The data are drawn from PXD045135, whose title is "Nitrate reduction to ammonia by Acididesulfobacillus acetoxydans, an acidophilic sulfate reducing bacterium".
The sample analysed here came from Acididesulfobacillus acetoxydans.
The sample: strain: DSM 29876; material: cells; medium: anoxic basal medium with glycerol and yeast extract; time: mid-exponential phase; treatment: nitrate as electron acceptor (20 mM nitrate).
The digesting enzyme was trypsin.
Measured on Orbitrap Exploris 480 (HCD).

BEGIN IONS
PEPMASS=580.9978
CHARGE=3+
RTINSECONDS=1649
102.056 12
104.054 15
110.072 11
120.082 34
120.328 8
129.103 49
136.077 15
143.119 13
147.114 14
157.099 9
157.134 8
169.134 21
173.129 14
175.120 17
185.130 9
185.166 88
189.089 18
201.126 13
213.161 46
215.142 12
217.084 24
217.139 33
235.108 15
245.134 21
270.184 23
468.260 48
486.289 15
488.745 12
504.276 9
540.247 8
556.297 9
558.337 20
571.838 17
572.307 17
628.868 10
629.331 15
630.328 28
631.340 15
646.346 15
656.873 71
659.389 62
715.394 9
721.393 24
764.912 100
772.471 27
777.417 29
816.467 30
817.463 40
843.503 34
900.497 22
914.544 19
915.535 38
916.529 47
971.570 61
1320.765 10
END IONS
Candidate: VLSEGGGGLGAALGELGKR
Chance of being right: 99%
Other possibilities: none
Modifications: none; Chemical formula: C74H129N23O25; Calculated mass: 1739.9530 Da; Precursor error: +10.7 ppm; Protein match: ATP-dependent helicase/deoxyribonuclease subunit B (DEACI_2475, A0A8S0XBZ3); Residues: 75-93; Protein's organism: Acididesulfobacillus acetoxydans; Order not shown by the fragments: V1-L2, G5-L9, G14-K18
Peak annotations:
- 175.120: y1
- 659.389: y6
- 772.471: y7
- 843.503: y8
- 914.544: y9
- 971.570: y10
- 486.289: y10++
- 656.873: y15++
- 721.393: y16++
- 764.912: y17++
- 213.161: b2
- 185.166: a2
- 157.134: internal-AL-CO
- 173.129: internal-LS-CO
- 185.130: internal-AL
- 189.089: internal-SE-CO
- 201.126: internal-LS
- 217.084: internal-SE
- 102.056: imm(E)